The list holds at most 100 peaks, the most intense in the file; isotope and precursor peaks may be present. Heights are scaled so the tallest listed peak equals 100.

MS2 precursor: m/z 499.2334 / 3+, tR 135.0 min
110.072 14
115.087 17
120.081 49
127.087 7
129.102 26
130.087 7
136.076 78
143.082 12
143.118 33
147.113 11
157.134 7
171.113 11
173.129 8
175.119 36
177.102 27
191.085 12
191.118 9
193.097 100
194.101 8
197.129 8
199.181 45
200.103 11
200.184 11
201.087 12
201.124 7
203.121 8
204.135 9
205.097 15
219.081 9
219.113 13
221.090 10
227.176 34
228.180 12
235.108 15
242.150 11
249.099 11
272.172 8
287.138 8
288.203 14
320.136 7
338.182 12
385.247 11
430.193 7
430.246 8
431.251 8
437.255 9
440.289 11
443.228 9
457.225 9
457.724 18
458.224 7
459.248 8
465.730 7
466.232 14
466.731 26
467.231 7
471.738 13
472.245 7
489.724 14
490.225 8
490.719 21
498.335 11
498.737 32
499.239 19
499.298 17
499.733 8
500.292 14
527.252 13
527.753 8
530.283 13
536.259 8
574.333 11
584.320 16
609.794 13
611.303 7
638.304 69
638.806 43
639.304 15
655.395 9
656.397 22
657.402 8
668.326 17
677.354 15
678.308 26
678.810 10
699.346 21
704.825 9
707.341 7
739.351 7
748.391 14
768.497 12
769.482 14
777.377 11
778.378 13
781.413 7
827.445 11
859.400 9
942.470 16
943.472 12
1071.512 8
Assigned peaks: 175.119 -> y1 | 338.182 -> y2 | 437.255 -> y3 | 584.320 -> y4 | 699.346 -> y5 | 827.445 -> y6 | 942.470 -> y7 | 471.738 -> y7++ | 1071.512 -> y8 | 536.259 -> y8++ | 609.794 -> y9++ | 638.304 -> y10++ | 221.090 -> b2 | 527.252 -> y8-H2O++ | 193.097 -> a2 | 120.081 -> immonium F | 136.076 -> immonium Y | 194.101 -> a2 iso1 | 527.753 -> y8-H2O++ iso1 | 638.806 -> y10++ iso1 | 639.304 -> y10++ iso2 | 943.472 -> y7 iso1
Likeliest peptide: GYGFEDKDFVYR - 0.99
PTMs: none
Formula: C70H94N16O21
Mass error: +0.3 ppm
Bond coverage: 10 of 11
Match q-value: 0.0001
Order not shown by the fragments: G1-Y2

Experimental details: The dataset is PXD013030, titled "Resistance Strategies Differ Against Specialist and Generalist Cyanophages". Proteins were subjected to digestion with trypsin. The instrument in this experiment was Q Exactive; ions were fragmented by HCD.